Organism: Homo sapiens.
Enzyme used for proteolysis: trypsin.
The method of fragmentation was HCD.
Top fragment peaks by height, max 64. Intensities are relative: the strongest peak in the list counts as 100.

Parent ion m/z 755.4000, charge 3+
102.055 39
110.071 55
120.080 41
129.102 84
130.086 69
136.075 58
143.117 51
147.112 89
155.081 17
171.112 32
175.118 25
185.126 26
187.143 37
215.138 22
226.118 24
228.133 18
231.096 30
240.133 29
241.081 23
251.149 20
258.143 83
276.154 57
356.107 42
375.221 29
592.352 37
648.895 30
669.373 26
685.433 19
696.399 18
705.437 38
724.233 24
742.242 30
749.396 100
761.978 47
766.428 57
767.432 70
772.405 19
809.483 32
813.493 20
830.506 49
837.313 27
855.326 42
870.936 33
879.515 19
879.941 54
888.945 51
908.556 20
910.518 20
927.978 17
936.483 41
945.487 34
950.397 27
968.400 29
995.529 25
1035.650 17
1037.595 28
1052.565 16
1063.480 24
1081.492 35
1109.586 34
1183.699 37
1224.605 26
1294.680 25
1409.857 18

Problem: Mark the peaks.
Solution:
* 102.055 = a1
* 110.071 = imm(H)
* 129.102 = y1-H2O
* 130.086 = y1-NH3
* 147.112 = y1
* 187.143 = internal TI-CO
* 215.138 = internal TI
* 231.096 = a2
* 241.081 = b2-H2O
* 251.149 = internal HL
* 258.143 = y2-H2O
* 276.154 = y2
* 356.107 = b3-H2O
* 375.221 = y3
* 592.352 = y10^2+
* 648.895 = y11^2+
* 669.373 = y17^3+
* 696.399 = internal PLREVT
* 705.437 = y12^2+
* 724.233 = b6-H2O
* 742.242 = b6
* 749.396 = parent-H2O^3+
* 761.978 = y13^2+
* 830.506 = y14^2+
* 837.313 = b7-H2O
* 855.326 = b7
* 879.941 = b15-H2O^2+
* 888.945 = b15^2+
* 910.518 = y15^2+
* 936.483 = b16-H2O^2+
* 945.487 = b16^2+
* 950.397 = b8-H2O
* 968.400 = b8
* 1063.480 = b9-H2O
* 1081.492 = b9
* 1183.699 = y10
* 1409.857 = y12

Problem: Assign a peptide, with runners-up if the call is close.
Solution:
1. EEDAC[Carbamidomethyl]HLIIPLREVTIVEK - 99%